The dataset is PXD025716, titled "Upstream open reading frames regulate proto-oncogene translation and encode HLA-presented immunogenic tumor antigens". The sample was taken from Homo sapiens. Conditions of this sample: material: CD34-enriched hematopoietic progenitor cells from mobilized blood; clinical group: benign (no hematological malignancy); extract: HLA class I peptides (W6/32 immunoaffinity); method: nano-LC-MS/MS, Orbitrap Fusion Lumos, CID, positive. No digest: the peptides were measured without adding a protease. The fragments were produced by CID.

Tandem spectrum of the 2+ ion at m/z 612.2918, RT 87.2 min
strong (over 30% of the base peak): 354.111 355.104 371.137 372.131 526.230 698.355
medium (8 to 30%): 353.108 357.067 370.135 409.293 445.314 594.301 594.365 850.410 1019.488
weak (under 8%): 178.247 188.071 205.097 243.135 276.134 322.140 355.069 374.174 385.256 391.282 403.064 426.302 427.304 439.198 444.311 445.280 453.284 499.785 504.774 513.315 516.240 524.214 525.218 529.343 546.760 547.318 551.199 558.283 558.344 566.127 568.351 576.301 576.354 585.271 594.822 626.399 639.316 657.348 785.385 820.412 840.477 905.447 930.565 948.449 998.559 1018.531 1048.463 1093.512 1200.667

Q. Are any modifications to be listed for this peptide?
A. Modifications to report: none.

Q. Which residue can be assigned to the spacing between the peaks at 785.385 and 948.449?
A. It works out to 163.064, which fits tyrosine (Y) (residue mass 163.063).

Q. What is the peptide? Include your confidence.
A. IEMPNISYAW
Posterior probability: 99%
Also possible: none

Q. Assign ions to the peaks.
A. 205.097 (y1), 243.135 (b2), 276.134 (y2), 322.140 (int(SYA)), 374.174 (b3), 439.198 (y3), 526.230 (y4), 585.271 (b5), 639.316 (y5), 698.355 (b6), 785.385 (b7), 850.410 (y7), 948.449 (b8), 1019.488 (b9)

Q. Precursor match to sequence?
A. -0.2 ppm, based on a calculated m/z of 612.2919.